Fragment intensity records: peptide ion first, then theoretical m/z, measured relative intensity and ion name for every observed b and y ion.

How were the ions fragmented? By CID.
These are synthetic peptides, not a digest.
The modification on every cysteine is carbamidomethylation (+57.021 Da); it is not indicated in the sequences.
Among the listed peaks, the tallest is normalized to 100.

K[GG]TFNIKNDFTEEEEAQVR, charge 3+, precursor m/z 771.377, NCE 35
(237.145;2) <y4++>
(246.134;2) <b3++>
(274.187;10) <y2+>
(301.666;3) <y5++>
(303.156;2) <b4++>
(344.193;11) <b2+>
(366.188;1) <y6++>
(402.246;15) <y3+>
(423.745;6) <b6++>
(473.283;39) <y4+>
(480.767;10) <b7++>
(491.261;12) <b3+>
(495.230;13) <y8++>
(538.280;20) <b8++>
(545.754;16) <y9++>
(602.326;45) <y5+>
(605.304;11) <b4+>
(611.814;21) <b9++>
(619.288;8) <y10++>
(662.338;27) <b10++>
(676.802;11) <y11++>
(718.388;100) <b5+>
(726.859;58) <b11++>
(731.368;70) <y6+>
(733.823;68) <y12++>
(791.381;15) <b12++>
(797.871;33) <y13++>
(846.483;27) <b6+>
(854.413;19) <y14++>
(855.902;22) <b13++>
(860.411;55) <y7+>
(911.434;29) <y15++>
(920.423;30) <b14++>
(955.942;21) <b15++>
(960.526;12) <b7+>
(984.969;31) <y16++>
(989.453;38) <y8+>
(1019.971;16) <b16++>
(1035.492;94) <y17++>
(1069.505;31) <b17++>
(1075.553;14) <b8+>
(1090.501;32) <y9+>
(1222.621;12) <b9+>
(1237.570;7) <y10+>
(1323.669;5) <b10+>
(1352.596;3) <y11+>
(1452.712;2) <b11+>
(1466.639;1) <y12+>

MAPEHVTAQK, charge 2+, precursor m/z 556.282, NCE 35
(203.085;2) <b2+>
(342.195;3) <y6++>
(346.208;1) <y3+>
(447.256;4) <y4+>
(455.243;100) <y8++>
(490.762;5) <y9++>
(546.325;5) <y5+>
(665.308;3) <b6+>
(683.383;6) <y6+>
(812.426;1) <y7+>
(909.479;10) <y8+>
(965.451;1) <b9+>

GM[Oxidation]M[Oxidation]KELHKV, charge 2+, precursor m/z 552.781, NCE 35
(205.064;2) <b2+>
(246.181;10) <y2+>
(377.235;1) <y6++>
(383.240;7) <y3+>
(430.194;9) <b7++>
(450.752;7) <y7++>
(480.194;9) <b4+>
(494.241;100) <b8++>
(496.324;8) <y4+>
(609.237;6) <b5+>
(625.367;4) <y5+>
(722.321;6) <b6+>
(753.462;3) <y6+>
(859.380;15) <b7+>
(900.497;3) <y7+>

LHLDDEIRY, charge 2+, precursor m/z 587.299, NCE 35
(251.150;62) <b2+>
(338.182;5) <y2+>
(364.234;23) <b3+>
(451.266;19) <y3+>
(479.261;9) <b4+>
(496.762;20) <b8++>
(530.757;62) <y8++>
(580.309;8) <y4+>
(594.288;2) <b5+>
(695.336;11) <y5+>
(723.331;10) <b6+>
(810.363;36) <y6+>
(836.415;4) <b7+>
(923.447;100) <y7+>

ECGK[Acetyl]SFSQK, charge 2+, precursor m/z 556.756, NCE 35
(275.171;7) <y2+>
(290.081;4) <b2+>
(347.102;3) <b3+>
(362.203;39) <y3+>
(383.708;2) <y6++>
(412.219;6) <y7++>
(483.703;5) <b8++>
(492.234;10) <y8++>
(509.272;24) <y4+>
(517.208;4) <b4+>
(596.304;100) <y5+>
(604.240;2) <b5+>
(751.308;4) <b6+>
(766.409;7) <y6+>
(823.431;25) <y7+>
(966.399;6) <b8+>
(983.461;4) <y8+>

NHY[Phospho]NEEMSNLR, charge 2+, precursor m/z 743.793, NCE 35
(252.109;19) <b2+>
(288.203;7) <y2+>
(369.616;2) <b5++>
(375.184;2) <y6++>
(402.246;8) <y3+>
(434.137;2) <b6++>
(439.705;1) <y7++>
(489.278;39) <y4+>
(495.139;19) <b3+>
(496.727;10) <y8++>
(499.657;3) <b7++>
(543.173;4) <b8++>
(600.195;5) <b9++>
(609.182;7) <b4+>
(618.242;7) <y9++>
(620.318;35) <y5+>
(656.737;10) <b10++>
(686.771;100) <y10++>
(738.224;3) <b5+>
(749.361;16) <y6+>
(867.267;19) <b6+>
(878.404;14) <y7+>
(992.447;54) <y8+>
(998.307;18) <b7+>
(1085.339;4) <b8+>
(1199.382;7) <b9+>
(1235.476;71) <y9+>
(1312.466;8) <b10+>

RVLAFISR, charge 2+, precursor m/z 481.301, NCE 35
(175.119;50) <y1+>
(375.235;14) <y3+>
(440.298;21) <b4+>
(522.303;14) <y4+>
(587.366;57) <b5+>
(593.341;29) <y5+>
(700.450;100) <b6+>
(706.425;71) <y6+>
(787.482;79) <b7+>
(805.493;86) <y7+>

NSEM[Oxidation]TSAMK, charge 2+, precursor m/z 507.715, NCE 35
(147.113;5) <y1+>
(202.082;35) <b2+>
(278.153;10) <y2+>
(331.125;32) <b3+>
(349.190;12) <y3+>
(407.178;13) <y7++>
(436.222;22) <y4+>
(450.694;41) <y8++>
(478.160;14) <b4+>
(537.270;23) <y5+>
(579.208;7) <b5+>
(666.240;6) <b6+>
(684.305;100) <y6+>
(737.277;5) <b7+>
(813.348;89) <y7+>
(868.318;17) <b8+>
(900.380;9) <y8+>

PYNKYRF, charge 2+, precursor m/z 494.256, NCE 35
(322.187;56) <y2+>
(411.716;100) <b6++>
(445.730;8) <y6++>
(485.251;40) <y3+>
(666.325;12) <b5+>

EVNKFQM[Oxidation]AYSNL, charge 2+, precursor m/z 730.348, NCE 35
(229.118;7) <b2+>
(246.145;7) <y2+>
(333.177;39) <y3+>
(343.161;5) <b3+>
(373.695;4) <b6++>
(471.256;7) <b4+>
(482.731;9) <b8++>
(496.240;21) <y4+>
(559.271;7) <y9++>
(564.263;30) <b9++>
(567.277;20) <y5+>
(607.779;14) <b10++>
(616.292;23) <y10++>
(618.325;14) <b5+>
(664.801;30) <b11++>
(665.827;75) <y11++>
(714.313;39) <y6+>
(746.383;38) <b6+>
(842.371;12) <y7+>
(893.419;23) <b7+>
(964.456;21) <b8+>
(989.440;20) <y8+>
(1117.535;5) <y9+>
(1127.519;100) <b9+>
(1214.551;23) <b10+>
(1231.578;7) <y10+>
(1330.646;2) <y11+>

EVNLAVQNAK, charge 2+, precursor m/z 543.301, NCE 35
(218.150;3) <y2+>
(229.118;6) <b2+>
(280.164;2) <y5++>
(315.682;3) <y6++>
(332.193;14) <y3+>
(343.161;8) <b3+>
(372.224;5) <y7++>
(429.246;18) <y8++>
(456.245;22) <b4+>
(460.251;66) <y4+>
(478.780;5) <y9++>
(527.282;26) <b5+>
(559.320;95) <y5+>
(626.351;16) <b6+>
(630.357;100) <y6+>
(743.441;14) <y7+>
(754.409;6) <b7+>
(857.484;29) <y8+>
(868.452;2) <b8+>
(939.489;12) <b9+>
(956.552;3) <y9+>

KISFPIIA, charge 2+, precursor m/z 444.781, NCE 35
(203.139;12) <y2+>
(329.218;2) <b3+>
(343.715;3) <b6++>
(400.257;100) <b7++>
(413.276;7) <y4+>
(476.287;8) <b4+>
(560.344;1) <y5+>
(686.424;44) <b6+>
(799.508;14) <b7+>

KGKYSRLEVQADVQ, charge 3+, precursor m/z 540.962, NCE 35
(246.145;6) <y2+>
(477.282;6) <b4+>
(529.285;4) <y9++>
(595.338;14) <b10++>
(630.857;8) <b11++>
(688.370;43) <b12++>
(737.904;100) <b13++>
(746.891;4) <y13++>

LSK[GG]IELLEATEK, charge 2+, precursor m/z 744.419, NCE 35
(276.155;3) <y2+>
(377.203;8) <y3+>
(443.261;25) <b3+>
(448.240;17) <y4+>
(520.803;2) <b8++>
(556.345;29) <b4+>
(577.283;31) <y5+>
(606.845;3) <b10++>
(644.361;100) <y10++>
(671.367;5) <b11++>
(685.388;16) <b5+>
(687.877;55) <y11++>
(690.367;29) <y6+>
(798.472;13) <b6+>
(803.451;33) <y7+>
(911.556;21) <b7+>
(932.494;80) <y8+>
(1040.599;10) <b8+>
(1045.578;70) <y9+>
(1111.636;8) <b9+>
(1212.683;3) <b10+>
(1287.715;2) <y10+>
(1341.726;4) <b11+>